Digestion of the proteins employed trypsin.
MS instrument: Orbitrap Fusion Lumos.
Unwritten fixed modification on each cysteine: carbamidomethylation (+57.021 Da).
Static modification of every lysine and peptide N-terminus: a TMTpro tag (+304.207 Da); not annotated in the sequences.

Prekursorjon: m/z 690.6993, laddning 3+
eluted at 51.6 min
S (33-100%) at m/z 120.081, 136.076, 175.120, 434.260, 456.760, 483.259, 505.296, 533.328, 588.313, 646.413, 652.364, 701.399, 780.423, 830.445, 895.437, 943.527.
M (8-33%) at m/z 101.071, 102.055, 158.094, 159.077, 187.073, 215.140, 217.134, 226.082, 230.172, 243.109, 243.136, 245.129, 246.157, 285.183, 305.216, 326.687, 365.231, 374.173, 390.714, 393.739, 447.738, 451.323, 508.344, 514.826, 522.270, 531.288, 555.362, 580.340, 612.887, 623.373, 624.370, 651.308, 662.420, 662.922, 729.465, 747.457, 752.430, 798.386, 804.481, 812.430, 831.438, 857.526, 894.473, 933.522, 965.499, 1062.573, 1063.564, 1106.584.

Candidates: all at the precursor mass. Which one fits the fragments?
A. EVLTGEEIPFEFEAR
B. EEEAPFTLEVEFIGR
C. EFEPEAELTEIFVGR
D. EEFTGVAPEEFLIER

The answer is EVLTGEEIPFEFEAR, option A. For the b and y ions, the match counts are 13 for A, 3 for B, 3 for C and 2 for D.

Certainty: 99%
Identified fragments: 175.12 is y1, 246.16 is y2, 522.27 is y4, 651.31 is y5, 798.39 is y6, 895.44 is y7, 434.26 is b1, 533.33 is b2, 646.41 is b3, 747.46 is b4, 804.48 is b5, 933.52 is b6, 1062.57 is b7, 158.09 is y1-NH3, 374.17 is int. PFE, 102.06 is immonium E, 120.08 is immonium F, 305.22 is intact tag
Likely also present: EAFQNAYLELGGLGER/3 at m/z 691.03, with 505.30 is b2, 531.29 is y5, 588.31 is y6, 652.36 is b3, 701.40 is y7, 780.42 is b4, 830.45 is y8, 894.47 is b5, 943.53 is y9, 965.50 is b6, 1106.58 is y10